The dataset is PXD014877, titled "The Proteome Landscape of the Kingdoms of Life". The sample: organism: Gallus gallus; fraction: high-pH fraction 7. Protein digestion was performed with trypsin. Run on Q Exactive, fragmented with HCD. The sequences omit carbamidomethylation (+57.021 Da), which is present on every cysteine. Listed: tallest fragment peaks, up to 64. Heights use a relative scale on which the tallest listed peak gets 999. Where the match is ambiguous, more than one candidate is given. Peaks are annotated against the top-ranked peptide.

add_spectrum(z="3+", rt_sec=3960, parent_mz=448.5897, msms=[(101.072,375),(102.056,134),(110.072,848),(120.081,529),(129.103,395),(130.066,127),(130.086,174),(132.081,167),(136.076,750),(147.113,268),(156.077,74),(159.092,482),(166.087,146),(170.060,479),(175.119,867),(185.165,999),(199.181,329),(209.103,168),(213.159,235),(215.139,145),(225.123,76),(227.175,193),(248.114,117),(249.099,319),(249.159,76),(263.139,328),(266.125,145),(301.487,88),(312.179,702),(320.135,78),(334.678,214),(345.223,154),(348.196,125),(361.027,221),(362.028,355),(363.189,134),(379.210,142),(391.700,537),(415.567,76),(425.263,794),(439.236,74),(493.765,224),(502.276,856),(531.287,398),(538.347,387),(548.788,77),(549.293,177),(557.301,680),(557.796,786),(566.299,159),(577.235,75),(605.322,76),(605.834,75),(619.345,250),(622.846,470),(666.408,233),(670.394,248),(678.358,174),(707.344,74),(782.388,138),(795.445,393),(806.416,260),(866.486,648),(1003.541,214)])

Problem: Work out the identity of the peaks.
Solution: 185.165 -> a2, 175.119 -> y1, 502.276 -> y8++, 110.072 -> H immonium, 425.263 -> y3, 557.796 -> y9-NH3++, 312.179 -> y2, 557.301 -> y9-H2O++, 866.486 -> y7, 622.846 -> y10++, 795.445 -> y6, 538.347 -> y4, 101.072 -> Q immonium, 199.181 -> internal LL-CO, 806.416 -> b7, 213.159 -> b2, 666.408 -> y5, 493.765 -> y8-NH3++, 1003.541 -> y8, 227.175 -> internal LL, 678.358 -> b6, 209.103 -> internal HA, 566.299 -> y9++, 266.125 -> internal QH, 379.210 -> internal LQH, 102.056 -> E immonium, 415.567 -> y10+++

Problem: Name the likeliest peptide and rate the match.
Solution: VLQHAEQLLHR
Assignment confidence: 99%